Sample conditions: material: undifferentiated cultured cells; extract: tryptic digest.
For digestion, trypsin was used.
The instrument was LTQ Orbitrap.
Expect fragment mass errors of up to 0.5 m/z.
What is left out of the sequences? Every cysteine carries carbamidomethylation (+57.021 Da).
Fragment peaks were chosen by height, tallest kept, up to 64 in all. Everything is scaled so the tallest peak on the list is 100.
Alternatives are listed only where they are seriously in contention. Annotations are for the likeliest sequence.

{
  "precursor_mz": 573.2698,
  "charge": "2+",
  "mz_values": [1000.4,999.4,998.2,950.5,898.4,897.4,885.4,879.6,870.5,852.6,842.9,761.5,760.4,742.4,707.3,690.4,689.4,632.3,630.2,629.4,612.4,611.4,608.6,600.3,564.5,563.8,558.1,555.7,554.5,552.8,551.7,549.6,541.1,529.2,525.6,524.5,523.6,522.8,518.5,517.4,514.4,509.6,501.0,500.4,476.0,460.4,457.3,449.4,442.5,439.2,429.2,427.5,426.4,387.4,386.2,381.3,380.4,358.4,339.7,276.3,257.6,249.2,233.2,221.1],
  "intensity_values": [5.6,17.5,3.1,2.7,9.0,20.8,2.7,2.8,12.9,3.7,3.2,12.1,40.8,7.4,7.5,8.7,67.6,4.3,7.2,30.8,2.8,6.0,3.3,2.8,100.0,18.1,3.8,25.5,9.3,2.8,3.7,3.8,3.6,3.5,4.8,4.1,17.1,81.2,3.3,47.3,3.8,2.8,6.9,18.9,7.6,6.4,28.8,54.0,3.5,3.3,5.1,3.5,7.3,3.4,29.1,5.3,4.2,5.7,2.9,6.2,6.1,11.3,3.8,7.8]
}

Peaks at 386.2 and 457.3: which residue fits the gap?
Gap: 71.1 | Match: alanine (A) | Residue mass: 71.0

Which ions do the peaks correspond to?
564.5: prec-H2O++
689.4: y6
449.4: y8++
517.4: y4
760.4: y7
629.4: b6
386.2: b3
457.3: b4
897.4: y8
500.4: b9++ or y4-NH3
999.4: b9
870.5: b8
761.5: y7 isotope
249.2: b2
898.4: y8 isotope
690.4: y6 isotope
221.1: a2
742.4: b7
276.3: y2
611.4: b6-H2O
1000.4: b9 isotope
429.2: a4
632.3: y5
514.4: b5
387.4: b3 isotope
518.5: y4 isotope
439.2: b4-H2O
879.6: y8-H2O

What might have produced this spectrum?
(-17.03)-QHHAGDLQEK
Est. probability: 99%